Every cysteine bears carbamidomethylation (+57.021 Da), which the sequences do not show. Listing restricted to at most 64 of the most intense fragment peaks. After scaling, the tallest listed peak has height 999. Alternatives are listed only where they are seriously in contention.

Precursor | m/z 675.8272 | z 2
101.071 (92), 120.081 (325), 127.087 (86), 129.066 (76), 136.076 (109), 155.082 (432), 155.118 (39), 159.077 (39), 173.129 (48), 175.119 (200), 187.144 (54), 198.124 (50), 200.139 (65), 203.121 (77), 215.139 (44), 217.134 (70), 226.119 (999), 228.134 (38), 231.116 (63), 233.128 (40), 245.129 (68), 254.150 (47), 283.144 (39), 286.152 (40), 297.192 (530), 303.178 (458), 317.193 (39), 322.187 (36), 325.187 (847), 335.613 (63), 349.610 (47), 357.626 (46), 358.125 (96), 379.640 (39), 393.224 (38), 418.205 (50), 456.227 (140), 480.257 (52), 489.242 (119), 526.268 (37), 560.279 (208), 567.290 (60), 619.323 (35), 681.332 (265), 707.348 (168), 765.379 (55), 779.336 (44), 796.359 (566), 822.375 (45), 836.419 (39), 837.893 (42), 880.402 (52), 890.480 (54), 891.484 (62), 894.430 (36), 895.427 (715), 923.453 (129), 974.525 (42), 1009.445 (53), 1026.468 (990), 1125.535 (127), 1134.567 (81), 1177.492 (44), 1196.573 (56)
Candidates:
  (+26.02)-AGAVMVDNSSAFR	0.85
Modified residues: an acetaldehyde adduct on the N-terminus
Theoretical neutral mass: 1349.6398 Da
Matched intensity: 72%
What each peak is: internal GA-CO at 101.07; Imm-F at 120.08; a2 at 127.09; internal GA at 129.07; b2 at 155.08; internal SA at 159.08; y1 at 175.12; a3 at 198.12; internal VM-CO at 203.12; b3 at 226.12; internal GAV at 228.13; internal VM at 231.12; a4 at 297.19; y2 at 322.19; b4 at 325.19; y3 at 393.22; b5 at 456.23; y4 at 480.26; y5 at 567.29; y6 at 681.33; y7-NH3 at 779.34; y7 at 796.36; y8 at 895.43; y9-NH3 at 1009.45; y9 at 1026.47; y10 at 1125.54; y11 at 1196.57

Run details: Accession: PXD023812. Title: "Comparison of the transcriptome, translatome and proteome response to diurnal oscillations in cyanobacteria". Species: Synechocystis sp. PCC 6803 substr. GT-I. Conditions of this sample: strain: PCC 6803 substrain GT-I; material: cells; medium: BG-11; setting: turbidostat photobioreactor, artificial day-night light regime, 7% CO2. The peptides come from proteins digested with trypsin. For these measurements the instrument was Q Exactive HF and fragmentation was done by HCD.